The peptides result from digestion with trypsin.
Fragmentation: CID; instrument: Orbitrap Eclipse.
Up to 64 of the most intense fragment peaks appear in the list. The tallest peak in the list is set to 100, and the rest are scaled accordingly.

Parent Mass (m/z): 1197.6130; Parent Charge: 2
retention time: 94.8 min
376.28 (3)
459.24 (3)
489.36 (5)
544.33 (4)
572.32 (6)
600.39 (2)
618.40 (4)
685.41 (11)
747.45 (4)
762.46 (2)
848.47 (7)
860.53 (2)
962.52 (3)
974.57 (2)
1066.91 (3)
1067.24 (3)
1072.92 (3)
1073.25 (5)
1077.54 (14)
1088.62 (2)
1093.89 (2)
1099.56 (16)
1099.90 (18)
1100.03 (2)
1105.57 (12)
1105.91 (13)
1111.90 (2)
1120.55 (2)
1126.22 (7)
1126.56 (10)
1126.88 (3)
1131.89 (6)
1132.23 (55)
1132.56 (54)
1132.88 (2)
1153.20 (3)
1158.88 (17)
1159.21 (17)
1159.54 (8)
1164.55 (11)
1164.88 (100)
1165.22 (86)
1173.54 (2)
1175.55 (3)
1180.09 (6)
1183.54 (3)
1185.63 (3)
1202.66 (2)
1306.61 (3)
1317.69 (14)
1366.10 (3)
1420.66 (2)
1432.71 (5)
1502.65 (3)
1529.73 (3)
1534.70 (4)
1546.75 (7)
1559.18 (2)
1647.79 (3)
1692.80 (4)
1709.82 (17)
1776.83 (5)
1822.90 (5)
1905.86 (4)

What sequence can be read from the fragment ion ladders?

Precursor record: m/z 1197.6130 | charge 2+ | neutral mass 2393.211 Da.

y series, C-terminal residue first, counted from water plus a proton (19.018):
y1 376.28: +357.26 = K(+229.16)
y2 489.36: +113.08 = L/I
y3 618.40: +129.04 = E
y4 747.45: +129.05 = E
y5 860.53: +113.08 = L/I
y6 974.57: +114.04 = N
y7 1088.62: +114.05 = N
y8 1202.66: +114.04 = N
y9 1317.69: +115.03 = D
y10 1432.71: +115.02 = D
y11 1546.75: +114.04 = N
y12 1709.82: +163.07 = Y
y13 1822.90: +113.08 = L/I
MH+ - last y ion: 571.32 = unidentified residues

With a proton (1.007) as the starting point, the b ladder from the N-terminus reads:
b2 459.24: +458.23 = possibly D + N, after taking off the terminal +229.16 (order not shown)
b3 572.32: +113.08 = L/I
b4 685.41: +113.09 = L/I
b5 848.47: +163.06 = Y
b6 962.52: +114.05 = N
b7 1077.54: +115.02 = D
b9 1306.61: +229.07 = possibly D + N (order not shown)
b10 1420.66: +114.05 = N
b11 1534.70: +114.04 = N
b12 1647.79: +113.09 = L/I
b13 1776.83: +129.04 = E
b14 1905.86: +129.03 = E
How far from the last b ion to MH+ minus water? 470.35 = possibly K(+229.16) + L/I (order not shown)

These steps get as far as [458.23 Da]LLYNDDNNNLEELK[TMT6plex], leaving the gaps open. Leu and Ile weigh the same, so both are written L.

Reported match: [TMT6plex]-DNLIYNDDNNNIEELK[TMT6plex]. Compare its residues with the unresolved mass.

458.23: [TMT6plex]-DN, 458.233 by calculation
Total: 2393.212 Da calculated, 2393.211 Da from the precursor.

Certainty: very high, 99%
Fragment ions:
- y(1), 376.28
- y(2), 489.36
- y(3), 618.40
- y(4), 747.45
- y(5), 860.53
- y(6), 974.57
- y(7), 1088.62
- y(8), 1202.66
- y(9), 1317.69
- y(10), 1432.71
- y(11), 1546.75
- y(12), 1709.82
- y(13), 1822.90
- b(2), 459.24
- b(3), 572.32
- b(4), 685.41
- b(5), 848.47
- b(6), 962.52
- b(7), 1077.54
- b(9), 1306.61
- b(10), 1420.66
- b(11), 1534.70
- b(12), 1647.79
- b(13), 1776.83
- b(14), 1905.86
- y(3)-H2O, 600.39
- y(8)-NH3, 1185.63
- y(11)-NH3, 1529.73
- y(12)-NH3, 1692.80
- b(8)-NH3, 1175.55
- a(3), 544.33